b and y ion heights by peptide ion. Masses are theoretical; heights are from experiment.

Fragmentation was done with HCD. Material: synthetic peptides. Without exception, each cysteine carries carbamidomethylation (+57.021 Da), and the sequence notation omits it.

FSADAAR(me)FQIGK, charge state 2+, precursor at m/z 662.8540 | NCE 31
147.113 27 y1
204.134 100 y2
235.108 39 b2
317.218 43 y3
421.172 16 b4
445.277 4 y4
452.772 38 y8++
492.209 2 b5
504.749 19 b9++
510.285 15 y9++
545.804 53 y10++
561.291 2 b10++
589.320 84 y11++
592.345 9 y5
733.363 11 b7
762.462 11 y6
833.499 28 y7
880.431 15 b8
904.536 43 y8
1008.490 70 b9
1019.563 40 y9
1090.600 52 y10
1121.574 62 b10
1177.632 28 y11
1178.595 39 b11

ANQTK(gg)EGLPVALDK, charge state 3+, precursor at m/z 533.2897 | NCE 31
147.113 6 y1
186.087 13 b2
262.140 9 y2
314.146 4 b3
321.695 67 y6++
375.224 8 y3
415.194 6 b4
422.201 3 b7++
446.261 26 y4
545.329 14 y5
592.338 2 y10++
642.382 100 y6
642.862 2 y11++
657.331 2 b5
755.466 3 y7
786.374 2 b6
812.488 10 y8
843.396 7 b7
941.530 6 y9
956.480 6 b8

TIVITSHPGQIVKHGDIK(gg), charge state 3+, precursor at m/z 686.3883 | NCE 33
215.139 71 b2
261.156 30 y1
314.207 24 b3
374.240 14 y2
546.288 11 y4
653.367 18 y11++
683.347 25 y5
721.897 11 y12++
765.413 17 y13++
811.442 16 y6
815.937 43 y14++
872.479 43 y15++
910.510 7 y7
922.013 100 y16++
1208.675 6 y10
1305.727 57 y11

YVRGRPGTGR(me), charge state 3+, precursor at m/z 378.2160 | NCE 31
189.135 17 y1
246.156 14 y2
251.143 41 y5++
263.139 10 b2
316.685 64 b5++
329.193 10 y6++
347.204 21 y3
357.704 52 y7++
404.225 53 y4
419.240 5 b3
435.754 4 y8++
472.757 10 b9++
501.278 100 y5

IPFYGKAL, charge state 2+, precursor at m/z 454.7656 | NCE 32
132.102 17 y1
203.139 12 y2
211.144 12 b2
331.234 15 y3
349.697 1 y6++
358.213 3 b3
388.255 31 y4
389.218 4 b7++
398.224 100 y7++
551.319 63 y5
698.387 46 y6
706.392 2 b6
777.429 3 b7
795.440 20 y7